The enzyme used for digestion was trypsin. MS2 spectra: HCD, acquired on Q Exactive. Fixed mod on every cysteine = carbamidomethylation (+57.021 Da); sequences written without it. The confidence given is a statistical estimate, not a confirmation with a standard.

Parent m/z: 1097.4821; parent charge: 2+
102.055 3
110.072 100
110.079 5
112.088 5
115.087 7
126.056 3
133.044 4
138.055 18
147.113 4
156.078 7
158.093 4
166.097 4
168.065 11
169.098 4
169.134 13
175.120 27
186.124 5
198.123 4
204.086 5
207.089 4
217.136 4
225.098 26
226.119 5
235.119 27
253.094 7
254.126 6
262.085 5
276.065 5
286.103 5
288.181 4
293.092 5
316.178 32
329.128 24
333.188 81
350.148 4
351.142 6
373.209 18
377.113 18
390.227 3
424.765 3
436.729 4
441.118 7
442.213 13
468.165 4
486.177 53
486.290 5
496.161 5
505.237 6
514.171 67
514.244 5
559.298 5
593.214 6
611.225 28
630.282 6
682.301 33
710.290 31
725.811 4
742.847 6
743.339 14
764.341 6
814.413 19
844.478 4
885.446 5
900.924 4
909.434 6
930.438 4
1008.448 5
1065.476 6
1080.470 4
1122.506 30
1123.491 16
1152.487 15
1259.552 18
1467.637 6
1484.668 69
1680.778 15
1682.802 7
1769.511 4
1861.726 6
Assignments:
- y1, 175.120
- y3, 333.188
- y5, 505.237
- y7, 764.341
- y9, 1008.448
- y10, 1065.476
- y11, 1122.506
- y12, 1259.552
- y12^2+, 630.282
- y14, 1484.668
- y14^2+, 742.847
- y16, 1680.778
- y17^2+, 909.434
- b2, 262.085
- b3, 377.113
- b4, 514.171
- b5, 611.225
- b6, 710.290
- y1-17, 158.093
- y14-17, 1467.637
- y17-17^2+, 900.924
- b4-18, 496.161
- b5-18, 593.214
- a4, 486.177
- a6, 682.301
- internal PQ-28, 198.123
- internal DH-28, 225.098
- internal PQ, 226.119
- internal HP, 235.119
- internal DH, 253.094
- internal CD, 276.065
- internal DHP, 350.148
- internal PVPQH, 559.298
- imm(H), 110.072
- imm(R-17), 112.088
- imm(C(cam)), 133.044
Proposed peptides:
- TCDHPVPQHGGPFCVGDGTR | 0.99
Elemental formula: C91H136N30O30S2
Matched intensity: 68%
Backbone bonds with an ion: 13 of 19
Neutral mass: 2192.950 Da